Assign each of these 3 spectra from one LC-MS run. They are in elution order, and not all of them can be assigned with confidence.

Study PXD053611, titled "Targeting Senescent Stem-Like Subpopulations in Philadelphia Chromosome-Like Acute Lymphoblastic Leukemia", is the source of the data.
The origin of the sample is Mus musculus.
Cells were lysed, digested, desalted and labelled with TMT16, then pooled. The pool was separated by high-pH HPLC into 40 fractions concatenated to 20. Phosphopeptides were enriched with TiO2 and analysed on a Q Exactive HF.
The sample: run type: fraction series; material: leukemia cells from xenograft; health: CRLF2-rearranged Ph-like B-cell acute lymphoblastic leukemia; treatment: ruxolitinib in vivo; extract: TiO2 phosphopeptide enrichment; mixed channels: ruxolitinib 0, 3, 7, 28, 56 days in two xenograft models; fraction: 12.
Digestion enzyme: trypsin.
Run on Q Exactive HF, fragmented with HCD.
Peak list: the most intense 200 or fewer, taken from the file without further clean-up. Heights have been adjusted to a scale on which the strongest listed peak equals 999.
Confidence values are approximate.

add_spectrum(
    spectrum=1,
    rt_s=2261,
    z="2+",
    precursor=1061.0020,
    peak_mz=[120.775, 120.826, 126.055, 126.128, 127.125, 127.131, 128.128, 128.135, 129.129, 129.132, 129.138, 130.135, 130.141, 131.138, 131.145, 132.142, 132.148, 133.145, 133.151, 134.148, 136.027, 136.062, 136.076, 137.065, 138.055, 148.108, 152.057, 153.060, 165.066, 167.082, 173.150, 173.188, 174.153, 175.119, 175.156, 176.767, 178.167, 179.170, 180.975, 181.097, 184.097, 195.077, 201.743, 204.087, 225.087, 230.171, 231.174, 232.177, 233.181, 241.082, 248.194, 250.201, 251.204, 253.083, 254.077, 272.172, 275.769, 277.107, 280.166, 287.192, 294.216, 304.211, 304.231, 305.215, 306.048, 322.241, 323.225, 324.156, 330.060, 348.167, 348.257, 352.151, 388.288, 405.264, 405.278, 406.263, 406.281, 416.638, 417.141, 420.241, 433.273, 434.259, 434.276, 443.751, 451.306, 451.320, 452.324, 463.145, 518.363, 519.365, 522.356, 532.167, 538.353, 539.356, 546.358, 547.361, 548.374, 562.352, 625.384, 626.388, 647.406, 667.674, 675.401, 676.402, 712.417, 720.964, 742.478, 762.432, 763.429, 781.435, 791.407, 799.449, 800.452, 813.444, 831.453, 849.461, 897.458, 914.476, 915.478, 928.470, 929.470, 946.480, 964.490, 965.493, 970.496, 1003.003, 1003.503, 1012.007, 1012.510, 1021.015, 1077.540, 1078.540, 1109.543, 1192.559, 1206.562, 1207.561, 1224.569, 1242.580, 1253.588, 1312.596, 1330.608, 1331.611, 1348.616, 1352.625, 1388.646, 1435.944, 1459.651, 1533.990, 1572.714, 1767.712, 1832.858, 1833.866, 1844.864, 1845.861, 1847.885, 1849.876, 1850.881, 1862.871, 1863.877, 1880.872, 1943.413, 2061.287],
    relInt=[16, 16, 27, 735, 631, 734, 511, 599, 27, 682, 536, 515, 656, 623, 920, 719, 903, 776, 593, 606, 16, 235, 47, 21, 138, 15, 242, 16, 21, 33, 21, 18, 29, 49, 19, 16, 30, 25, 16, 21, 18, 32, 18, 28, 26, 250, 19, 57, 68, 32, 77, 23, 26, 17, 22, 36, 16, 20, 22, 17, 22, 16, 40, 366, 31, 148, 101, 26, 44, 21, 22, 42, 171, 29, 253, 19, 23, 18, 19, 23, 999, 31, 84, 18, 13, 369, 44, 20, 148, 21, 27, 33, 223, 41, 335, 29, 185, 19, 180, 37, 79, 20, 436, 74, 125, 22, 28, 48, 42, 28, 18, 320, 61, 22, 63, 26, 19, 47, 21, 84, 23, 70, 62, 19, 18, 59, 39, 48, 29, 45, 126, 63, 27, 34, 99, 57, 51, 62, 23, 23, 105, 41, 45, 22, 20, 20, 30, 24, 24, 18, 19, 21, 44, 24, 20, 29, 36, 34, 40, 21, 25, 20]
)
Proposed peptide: [TMTpro]-QIESS[Phospho]DYDSSSSK[TMTpro]
How sure: firm
Identified fragments: 451.32 y1 | 538.35 y2 | 625.38 y3 | 712.42 y4 | 799.45 y5 | 914.48 y6 | 1077.54 y7 | 1192.56 y8 | 433.27 b1 | 546.36 b2 | 675.40 b3 | 762.43 b4 | 781.44 y5-18 | 1348.62 y10-98 | 831.45 b5-98 | 946.48 b6-98 | 1109.54 b7-98 | 1224.57 b8-98 | 1572.71 b12-98 | 405.28 a1 | 518.36 a2 | 647.41 a3 | 1012.01 precursor-98(2+) | 136.08 immonium Y | 305.22 cleaved tag | 126.13 reporter | 127.13 reporter | 127.13 reporter | 128.13 reporter | 128.14 reporter | 129.13 reporter | 129.13 reporter | 129.14 reporter | 130.14 reporter | 130.14 reporter | 131.14 reporter | 131.15 reporter | 132.14 reporter | 132.15 reporter | 133.15 reporter | 133.15 reporter | 134.15 reporter | 406.28 a1 iso1 | 434.28 b1 iso1 | 452.32 y1 iso1 | 519.37 a2 iso1 | 539.36 y2 iso1 | 547.36 b2 iso1 | 626.39 y3 iso1 | 676.40 b3 iso1 | 763.43 b4 iso1 | 800.45 y5 iso1 | 915.48 y6 iso1 | 1012.51 precursor-98(2+) iso1 | 1078.54 y7 iso1

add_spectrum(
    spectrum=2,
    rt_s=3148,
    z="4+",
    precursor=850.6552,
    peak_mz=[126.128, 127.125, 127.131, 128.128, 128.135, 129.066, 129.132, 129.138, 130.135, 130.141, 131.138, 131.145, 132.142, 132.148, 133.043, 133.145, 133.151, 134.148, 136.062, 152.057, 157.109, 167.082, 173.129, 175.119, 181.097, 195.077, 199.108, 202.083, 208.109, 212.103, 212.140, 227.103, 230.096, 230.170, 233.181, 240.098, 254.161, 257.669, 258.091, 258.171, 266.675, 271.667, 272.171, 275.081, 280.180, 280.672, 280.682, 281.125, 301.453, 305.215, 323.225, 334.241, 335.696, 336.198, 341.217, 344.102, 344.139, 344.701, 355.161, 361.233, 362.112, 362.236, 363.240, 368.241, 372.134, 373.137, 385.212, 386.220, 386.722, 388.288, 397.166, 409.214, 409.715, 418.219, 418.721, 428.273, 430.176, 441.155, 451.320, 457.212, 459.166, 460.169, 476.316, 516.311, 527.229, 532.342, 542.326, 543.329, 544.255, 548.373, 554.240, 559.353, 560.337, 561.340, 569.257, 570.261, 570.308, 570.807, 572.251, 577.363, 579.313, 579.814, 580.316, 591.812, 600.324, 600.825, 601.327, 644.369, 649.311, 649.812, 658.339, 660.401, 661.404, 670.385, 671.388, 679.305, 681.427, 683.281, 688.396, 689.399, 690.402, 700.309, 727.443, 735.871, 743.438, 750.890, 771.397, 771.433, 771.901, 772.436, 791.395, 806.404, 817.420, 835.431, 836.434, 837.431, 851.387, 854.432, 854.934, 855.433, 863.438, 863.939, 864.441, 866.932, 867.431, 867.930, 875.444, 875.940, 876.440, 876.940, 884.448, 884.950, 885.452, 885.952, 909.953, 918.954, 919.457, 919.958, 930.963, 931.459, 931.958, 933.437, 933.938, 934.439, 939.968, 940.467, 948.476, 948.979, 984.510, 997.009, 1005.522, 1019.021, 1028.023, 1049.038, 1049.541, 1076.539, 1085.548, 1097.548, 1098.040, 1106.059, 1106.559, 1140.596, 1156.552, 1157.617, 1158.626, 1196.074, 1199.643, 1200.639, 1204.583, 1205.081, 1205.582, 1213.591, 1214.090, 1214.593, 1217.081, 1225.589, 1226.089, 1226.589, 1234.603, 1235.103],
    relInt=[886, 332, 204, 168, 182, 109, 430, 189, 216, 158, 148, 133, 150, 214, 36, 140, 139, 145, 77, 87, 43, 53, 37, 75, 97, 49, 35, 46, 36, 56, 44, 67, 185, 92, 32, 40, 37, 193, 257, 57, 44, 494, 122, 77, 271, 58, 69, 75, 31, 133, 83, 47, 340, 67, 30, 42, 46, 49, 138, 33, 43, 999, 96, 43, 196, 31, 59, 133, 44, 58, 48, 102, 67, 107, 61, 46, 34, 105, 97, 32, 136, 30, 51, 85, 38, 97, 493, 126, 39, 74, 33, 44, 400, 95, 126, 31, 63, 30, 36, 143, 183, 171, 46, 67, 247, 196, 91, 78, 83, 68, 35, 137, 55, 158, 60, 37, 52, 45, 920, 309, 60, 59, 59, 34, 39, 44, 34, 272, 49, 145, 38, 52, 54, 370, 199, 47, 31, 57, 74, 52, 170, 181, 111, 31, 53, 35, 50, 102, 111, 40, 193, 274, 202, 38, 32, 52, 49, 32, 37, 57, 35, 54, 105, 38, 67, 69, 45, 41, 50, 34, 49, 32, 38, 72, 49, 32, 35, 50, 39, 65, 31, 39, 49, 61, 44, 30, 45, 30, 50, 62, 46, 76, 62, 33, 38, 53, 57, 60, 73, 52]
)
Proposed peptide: [TMTpro]-GPTQM[Oxidation]PC[Carbamidomethyl]NSLQPEQVDSFQSS[Phospho]PRRPR
How sure: tentative
Not ruled out: [TMTpro]-GPTQM[Oxidation]PC[Carbamidomethyl]NSLQPEQVDSFQS[Phospho]SPRRPR (speculative); [TMTpro]-GPTQM[Oxidation]PC[Carbamidomethyl]NSLQPEQVDS[Phospho]FQSSPRRPR (speculative)
The doubt is over which residue is modified.
Identified fragments, taking the likeliest candidate: 175.12 y1 | 428.27 y3 | 681.43 y5 | 341.22 y5(2+) | 649.31 y10(2+) | 933.44 y15(2+) | 362.24 b1 | 560.34 b3 | 688.40 b4 | 835.43 b5 | 157.11 y1-18 | 254.16 y2-18 | 1199.64 y10-98 | 600.32 y10-98(2+) | 771.40 y13-98(2+) | 884.45 y15-98(2+) | 948.48 y16-98(2+) | 542.33 b3-18 | 670.39 b4-18 | 771.43 b5-64 | 817.42 b5-18 | 334.24 a1 | 532.34 a3 | 660.40 a4 | 344.10 C[Carbamidomethyl]NS-18 internal | 355.16 QPE internal | 362.11 C[Carbamidomethyl]NS internal | 372.13 PC[Carbamidomethyl]N internal | 459.17 PC[Carbamidomethyl]NS internal | 569.26 PEQVD internal | 572.25 PC[Carbamidomethyl]NSL internal | 700.31 PC[Carbamidomethyl]NSLQ internal | 133.04 immonium C(cam) | 305.22 cleaved tag | 126.13 reporter | 127.13 reporter | 127.13 reporter | 128.13 reporter | 128.14 reporter | 129.13 reporter | 129.14 reporter | 130.14 reporter | 130.14 reporter | 131.14 reporter | 131.15 reporter | 132.14 reporter | 132.15 reporter | 133.15 reporter | 133.15 reporter | 134.15 reporter | 363.24 b1 iso1 | 373.14 PC[Carbamidomethyl]N internal iso1 | 460.17 PC[Carbamidomethyl]NS internal iso1 | 543.33 b3-18 iso1 | 561.34 b3 iso1 | 570.26 PEQVD internal iso1 | 600.83 y10-98(2+) iso1 | 601.33 y10-98(2+) iso2 | 649.81 y10(2+) iso1 | 661.40 a4 iso1 | 671.39 b4-18 iso1 | 689.40 b4 iso1 | 690.40 b4 iso2 | 771.90 y13-98(2+) iso1 | 772.44 b5-64 iso1 | 836.43 b5 iso1 | 837.43 b5 iso2 | 884.95 y15-98(2+) iso1 | 885.45 y15-98(2+) iso2 | 885.95 y15-98(2+) iso3 | 933.94 y15(2+) iso1 | 934.44 y15(2+) iso2 | 948.98 y16-98(2+) iso1 | 1200.64 y10-98 iso1

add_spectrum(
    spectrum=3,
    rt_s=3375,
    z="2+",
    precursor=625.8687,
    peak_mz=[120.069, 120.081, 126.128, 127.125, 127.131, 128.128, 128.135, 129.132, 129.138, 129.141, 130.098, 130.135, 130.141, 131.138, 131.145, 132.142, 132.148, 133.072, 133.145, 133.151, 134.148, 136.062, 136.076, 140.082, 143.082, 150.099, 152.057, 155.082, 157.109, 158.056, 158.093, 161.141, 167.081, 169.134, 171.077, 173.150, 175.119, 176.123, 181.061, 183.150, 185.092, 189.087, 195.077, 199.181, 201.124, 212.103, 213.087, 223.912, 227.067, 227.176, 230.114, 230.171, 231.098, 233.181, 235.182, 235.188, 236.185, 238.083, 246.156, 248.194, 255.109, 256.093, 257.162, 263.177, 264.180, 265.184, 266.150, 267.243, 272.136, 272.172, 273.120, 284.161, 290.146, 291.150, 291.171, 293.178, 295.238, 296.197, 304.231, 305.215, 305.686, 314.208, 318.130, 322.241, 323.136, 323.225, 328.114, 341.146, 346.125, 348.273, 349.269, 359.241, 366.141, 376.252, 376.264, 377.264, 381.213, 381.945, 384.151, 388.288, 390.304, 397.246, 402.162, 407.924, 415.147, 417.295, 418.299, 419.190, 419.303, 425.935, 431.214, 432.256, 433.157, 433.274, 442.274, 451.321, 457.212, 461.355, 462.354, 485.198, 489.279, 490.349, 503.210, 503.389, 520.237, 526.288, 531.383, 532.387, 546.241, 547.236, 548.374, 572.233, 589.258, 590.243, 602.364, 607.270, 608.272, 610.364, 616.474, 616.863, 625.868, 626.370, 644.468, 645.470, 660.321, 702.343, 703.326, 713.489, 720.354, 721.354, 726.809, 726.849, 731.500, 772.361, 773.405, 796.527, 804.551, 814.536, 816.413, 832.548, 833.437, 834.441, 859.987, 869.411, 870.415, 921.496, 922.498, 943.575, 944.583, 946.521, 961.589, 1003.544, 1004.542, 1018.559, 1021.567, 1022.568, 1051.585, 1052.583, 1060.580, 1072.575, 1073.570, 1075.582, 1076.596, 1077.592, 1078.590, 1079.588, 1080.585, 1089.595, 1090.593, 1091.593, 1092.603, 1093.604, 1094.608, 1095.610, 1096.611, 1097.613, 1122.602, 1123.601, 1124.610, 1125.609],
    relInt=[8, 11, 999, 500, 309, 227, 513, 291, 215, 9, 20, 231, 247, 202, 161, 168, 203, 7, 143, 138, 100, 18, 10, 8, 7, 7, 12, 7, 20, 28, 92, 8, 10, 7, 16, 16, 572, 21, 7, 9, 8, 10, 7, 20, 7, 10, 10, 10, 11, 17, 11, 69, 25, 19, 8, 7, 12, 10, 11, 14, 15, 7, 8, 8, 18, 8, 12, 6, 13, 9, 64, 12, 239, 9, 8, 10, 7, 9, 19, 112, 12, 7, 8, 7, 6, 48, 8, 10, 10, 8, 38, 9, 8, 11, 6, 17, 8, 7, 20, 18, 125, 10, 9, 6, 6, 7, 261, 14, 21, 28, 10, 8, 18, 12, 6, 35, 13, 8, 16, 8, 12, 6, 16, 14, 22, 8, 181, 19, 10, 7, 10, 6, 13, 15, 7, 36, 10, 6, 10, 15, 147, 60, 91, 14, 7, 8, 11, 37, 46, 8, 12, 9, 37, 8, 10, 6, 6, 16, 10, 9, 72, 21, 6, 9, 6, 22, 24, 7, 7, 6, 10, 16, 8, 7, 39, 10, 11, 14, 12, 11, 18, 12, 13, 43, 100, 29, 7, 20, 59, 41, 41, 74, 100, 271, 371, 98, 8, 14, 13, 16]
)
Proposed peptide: [TMTpro]-IILSTEDR
How sure: firm
Identified fragments: 175.12 y1 | 290.15 y2 | 419.19 y3 | 520.24 y4 | 607.27 y5 | 720.35 y6 | 833.44 y7 | 418.30 b1 | 531.38 b2 | 644.47 b3 | 731.50 b4 | 832.55 b5 | 961.59 b6 | 157.11 y1-18 | 158.09 y1-17 | 272.14 y2-18 | 273.12 y2-17 | 402.16 y3-17 | 503.21 y4-17 | 589.26 y5-18 | 590.24 y5-17 | 702.34 y6-18 | 703.33 y6-17 | 816.41 y7-17 | 713.49 b4-18 | 814.54 b5-18 | 943.58 b6-18 | 390.30 a1 | 503.39 a2 | 616.47 a3 | 804.55 a5 | 616.86 precursor-18(2+) | 625.87 precursor(2+) | 171.08 ST-18 internal | 189.09 ST internal | 199.18 IL-28 internal | 201.12 LS internal | 213.09 TE-18 internal | 227.18 IL internal | 231.10 TE internal | 296.20 ILS-18 internal | 314.21 ILS internal | 318.13 STE internal | 328.11 TED-18 internal | 346.13 TED internal | 431.21 LSTE internal | 433.16 STED internal | 305.22 cleaved tag | 126.13 reporter | 127.13 reporter | 127.13 reporter | 128.13 reporter | 128.14 reporter | 129.13 reporter | 129.14 reporter | 129.14 reporter | 130.14 reporter | 130.14 reporter | 131.14 reporter | 131.15 reporter | 132.14 reporter | 132.15 reporter | 133.15 reporter | 133.15 reporter | 134.15 reporter | 176.12 y1 iso1 | 291.15 y2 iso1 | 419.30 b1 iso1 | 532.39 b2 iso1 | 608.27 y5 iso1 | 626.37 precursor(2+) iso1 | 645.47 b3 iso1 | 721.35 y6 iso1 | 834.44 y7 iso1 | 944.58 b6-18 iso1